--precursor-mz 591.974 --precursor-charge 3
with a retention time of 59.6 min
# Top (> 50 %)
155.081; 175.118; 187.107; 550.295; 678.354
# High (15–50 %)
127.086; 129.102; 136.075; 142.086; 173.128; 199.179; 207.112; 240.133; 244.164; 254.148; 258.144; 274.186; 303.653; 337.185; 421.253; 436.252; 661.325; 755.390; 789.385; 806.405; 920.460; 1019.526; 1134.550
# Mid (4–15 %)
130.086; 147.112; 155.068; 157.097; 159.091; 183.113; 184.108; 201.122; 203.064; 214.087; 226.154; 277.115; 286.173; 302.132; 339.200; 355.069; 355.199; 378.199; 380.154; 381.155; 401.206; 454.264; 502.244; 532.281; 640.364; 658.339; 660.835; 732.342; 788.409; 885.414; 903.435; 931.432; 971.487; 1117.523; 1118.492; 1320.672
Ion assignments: 175.118: y1 +R | 274.186: y2 +V | 421.253: y3 +F | 550.295: y4 +E | 678.354: y5 +Q | 806.405: y6 +Q | 920.460: y7 +N | 1019.526: y8 +V | 1134.550: y9 +D | 660.835: y10^2+ +K(cm) | 155.081: b2 +PG | 254.148: b3 +V | 355.199: b4 +T | 454.264: b5 +V | 640.364: b6 +K(cm) | 755.390: b7 +D | 378.199: b7^2+ | 532.281: y4-H2O | 661.325: y5-NH3 | 788.409: y6-H2O | 789.385: y6-NH3 | 903.435: y7-NH3 | 1117.523: y9-NH3 | 337.185: b4-H2O | 436.252: b5-H2O | 127.086: a2 | 226.154: a3 | 129.102: int(GV-CO) | 157.097: int(GV) | 173.128: int(VT-CO) | 183.113: int(VT-H2O) | 201.122: int(VT) | 240.133: int(GVT-H2O) | 258.144: int(GVT) | 277.115: int(EF) | 286.173: int(VK(cm)) | 302.132: int(K(cm)D)
Peptide: PGVTVK(cm)DVNQQEFVR
Est. probability: 0.75
Also possible: none found

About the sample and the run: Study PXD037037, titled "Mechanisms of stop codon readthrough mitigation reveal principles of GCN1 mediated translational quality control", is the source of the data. Species in the dataset: Caenorhabditis elegans and Homo sapiens. Proteins were digested with trypsin. Spectra from Q Exactive HF, fragmentation method HCD.